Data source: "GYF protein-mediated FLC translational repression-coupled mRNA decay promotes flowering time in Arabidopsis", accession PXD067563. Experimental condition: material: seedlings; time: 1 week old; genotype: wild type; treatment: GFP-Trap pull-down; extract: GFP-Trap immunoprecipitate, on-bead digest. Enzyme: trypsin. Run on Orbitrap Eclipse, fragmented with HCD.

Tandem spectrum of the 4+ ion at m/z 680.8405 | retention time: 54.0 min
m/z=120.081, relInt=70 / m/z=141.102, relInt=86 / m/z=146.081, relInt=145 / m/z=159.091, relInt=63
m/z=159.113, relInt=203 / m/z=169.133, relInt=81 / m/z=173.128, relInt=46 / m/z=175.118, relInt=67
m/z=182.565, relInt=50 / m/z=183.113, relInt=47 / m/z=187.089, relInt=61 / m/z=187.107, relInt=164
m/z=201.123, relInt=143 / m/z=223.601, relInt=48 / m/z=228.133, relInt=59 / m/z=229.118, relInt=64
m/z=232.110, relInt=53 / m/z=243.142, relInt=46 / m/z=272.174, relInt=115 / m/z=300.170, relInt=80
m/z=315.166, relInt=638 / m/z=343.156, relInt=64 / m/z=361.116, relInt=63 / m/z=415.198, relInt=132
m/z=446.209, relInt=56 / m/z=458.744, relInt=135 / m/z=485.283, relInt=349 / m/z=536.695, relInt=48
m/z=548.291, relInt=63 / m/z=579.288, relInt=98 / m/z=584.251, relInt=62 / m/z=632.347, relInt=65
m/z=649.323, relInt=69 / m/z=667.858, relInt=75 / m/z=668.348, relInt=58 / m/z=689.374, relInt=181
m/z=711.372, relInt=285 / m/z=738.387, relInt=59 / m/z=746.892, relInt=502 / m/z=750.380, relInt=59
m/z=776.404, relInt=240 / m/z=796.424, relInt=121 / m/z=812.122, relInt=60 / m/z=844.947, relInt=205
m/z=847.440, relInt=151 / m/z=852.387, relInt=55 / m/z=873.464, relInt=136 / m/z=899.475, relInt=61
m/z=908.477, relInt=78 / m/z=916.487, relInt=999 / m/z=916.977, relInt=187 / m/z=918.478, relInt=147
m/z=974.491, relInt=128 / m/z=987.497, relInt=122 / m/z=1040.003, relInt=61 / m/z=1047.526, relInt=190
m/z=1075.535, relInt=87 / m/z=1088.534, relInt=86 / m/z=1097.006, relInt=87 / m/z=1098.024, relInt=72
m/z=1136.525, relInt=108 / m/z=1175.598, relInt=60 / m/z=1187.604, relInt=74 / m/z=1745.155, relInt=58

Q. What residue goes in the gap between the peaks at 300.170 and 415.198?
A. Delta = 115.028; match: aspartate (D) (residue mass 115.027).

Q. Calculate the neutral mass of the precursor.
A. 2719.333 Da, obtained as 4 × (m/z − 1.00728).

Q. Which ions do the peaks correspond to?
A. Imm-W at 159.091, y1 at 175.118, y2 at 272.174, b2 at 300.170, int NMD at 361.116, b3 at 415.198, y10^2 at 667.858, y11^2 at 711.372, y12^2 at 746.892, y13^2 at 796.424, y14^2 at 844.947, y15^2 at 873.464, y16^2 at 916.977, y17^2 at 974.491, y18^2 at 1040.003

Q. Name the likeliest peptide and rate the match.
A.
#1 LWDINMDSGPVASYQVHEHLRPR [99%]

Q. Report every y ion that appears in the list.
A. y1, y2, y10, y11, y12, y13, y14, y15, y16, y17 and y18.

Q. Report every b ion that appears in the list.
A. b2 and b3.

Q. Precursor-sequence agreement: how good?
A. The mass error is +1.5 ppm, as the calculated m/z is 680.8395.

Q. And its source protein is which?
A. Serine/threonine protein phosphatase 2A 55 kDa regulatory subunit B beta isoform (PP2AB2, Q39247), residues 355 to 377; the same sequence is also encoded elsewhere (other genes: 2).